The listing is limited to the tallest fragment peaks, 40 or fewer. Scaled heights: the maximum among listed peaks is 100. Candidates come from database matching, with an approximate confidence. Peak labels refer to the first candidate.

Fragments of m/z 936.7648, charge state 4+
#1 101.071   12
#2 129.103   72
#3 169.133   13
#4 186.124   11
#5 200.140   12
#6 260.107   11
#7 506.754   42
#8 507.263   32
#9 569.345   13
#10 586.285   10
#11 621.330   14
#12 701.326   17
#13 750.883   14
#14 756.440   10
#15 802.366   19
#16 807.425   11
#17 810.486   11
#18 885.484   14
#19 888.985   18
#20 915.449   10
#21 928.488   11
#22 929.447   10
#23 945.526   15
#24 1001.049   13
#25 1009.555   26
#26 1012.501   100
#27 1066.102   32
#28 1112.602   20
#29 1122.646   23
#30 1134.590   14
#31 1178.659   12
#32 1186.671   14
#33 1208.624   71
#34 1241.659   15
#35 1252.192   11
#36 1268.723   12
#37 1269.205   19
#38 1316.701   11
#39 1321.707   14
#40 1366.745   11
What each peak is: 101.071 = imm Q, 129.103 = y1-H2O, 186.124 = internal-GK, 200.140 = internal-AK, 260.107 = internal-MQ, 506.754 = y8^2, 586.285 = y4, 621.330 = b11^2, 701.326 = y5, 750.883 = b13^2, 756.440 = b7, 802.366 = y6, 807.425 = b14^2, 885.484 = b8, 888.985 = y16^2, 915.449 = y7, 945.526 = y17^2, 1001.049 = y18-NH3^2, 1009.555 = y18^2, 1012.501 = y8, 1066.102 = y19^2, 1112.602 = b10, 1122.646 = y20^2, 1186.671 = y21^2, 1208.624 = y10, 1241.659 = b11, 1252.192 = y22^2, 1268.723 = b23^2, 1316.701 = y23^2, 1321.707 = y11
First choice: LAKPQFAEQVEMQLIQLAQAGKLPVPLTDEYFK
Reliability: 99%
Molecular formula: C173H275N41O49S; Calculated monoisotopic mass: 3743.0008 Da; Error: +7.8 ppm; Explained intensity: 82%; Protein: DNA-binding protein MMP0157 (MMP0157, Q6M0W1); Organism: Methanococcus maripaludis; Residues the ladder does not order: L1-A7, Q9-V10, A18-K22, P24-V25, E30-K33

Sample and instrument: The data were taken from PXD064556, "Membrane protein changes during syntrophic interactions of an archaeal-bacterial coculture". Species listed for the study: Nitratidesulfovibrio vulgaris str. Hildenborough and Methanococcus maripaludis S2. Sample details: treatment: monoculture; material: whole cells; medium: CCMA medium, anaerobic, 37 °C; time: stationary phase. Digest: trypsin. The instrument in this experiment was Orbitrap Exploris 480; ions were fragmented by HCD.